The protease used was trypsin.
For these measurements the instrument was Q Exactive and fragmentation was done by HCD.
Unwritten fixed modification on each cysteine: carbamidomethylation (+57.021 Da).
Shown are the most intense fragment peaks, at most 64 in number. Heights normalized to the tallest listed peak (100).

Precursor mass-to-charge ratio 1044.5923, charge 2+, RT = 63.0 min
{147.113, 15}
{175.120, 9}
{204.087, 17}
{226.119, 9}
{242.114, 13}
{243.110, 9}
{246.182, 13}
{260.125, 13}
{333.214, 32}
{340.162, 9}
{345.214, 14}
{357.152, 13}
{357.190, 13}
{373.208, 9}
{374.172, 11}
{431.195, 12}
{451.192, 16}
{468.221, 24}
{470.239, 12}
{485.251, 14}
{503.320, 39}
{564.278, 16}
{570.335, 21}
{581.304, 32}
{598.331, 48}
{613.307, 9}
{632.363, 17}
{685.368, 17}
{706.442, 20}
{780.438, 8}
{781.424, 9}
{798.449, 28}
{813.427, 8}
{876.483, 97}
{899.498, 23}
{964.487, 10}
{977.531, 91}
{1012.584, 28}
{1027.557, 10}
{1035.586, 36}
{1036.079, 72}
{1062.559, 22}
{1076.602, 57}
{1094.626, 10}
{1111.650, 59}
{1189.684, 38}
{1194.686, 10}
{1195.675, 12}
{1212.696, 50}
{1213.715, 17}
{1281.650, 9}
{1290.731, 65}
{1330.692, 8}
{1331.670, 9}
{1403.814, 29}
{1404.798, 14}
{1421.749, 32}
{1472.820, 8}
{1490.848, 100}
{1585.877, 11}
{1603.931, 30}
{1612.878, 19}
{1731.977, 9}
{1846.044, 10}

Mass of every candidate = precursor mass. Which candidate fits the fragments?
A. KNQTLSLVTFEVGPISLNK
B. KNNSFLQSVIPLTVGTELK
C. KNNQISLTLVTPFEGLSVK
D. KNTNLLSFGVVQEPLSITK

C, namely KNNQISLTLVTPFEGLSVK. b and y ions that find a matching peak: 2 for A, 4 for B, 25 for C and 3 for D.

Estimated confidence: 0.99
Matched peaks: y14 = 1490.848; y8 = 876.483; y9 = 977.531; prec-NH3++ = 1036.079; y12 = 1290.731; b10 = 1111.650; y10 = 1076.602; b11 = 1212.696; b5 = 598.331; y5 = 503.320; y11 = 1189.684; prec-H2O++ = 1035.586; y3 = 333.214; b5-NH3 = 581.304; y15 = 1603.931; y13 = 1403.814; b7 = 798.449; b9 = 1012.584; b4-NH3 = 468.221; b8 = 899.498; a5 = 570.335; b6 = 685.368; y6 = 632.363; y1 = 147.113; b4 = 485.251; int. NNQ = 357.152; b3 = 357.190; y2 = 246.182; int. NNQI = 470.239; b11-NH3 = 1195.675; int. PFEG = 431.195; b14 = 1585.877; int. PFE = 374.172; b10-NH3 = 1094.626; y17 = 1846.044; b11-H2O = 1194.686; b7-NH3 = 781.424; y16 = 1731.977; int. NQ = 243.110; b3-NH3 = 340.162; b2-NH3 = 226.119; b15-NH3++ = 813.427; b7-H2O = 780.438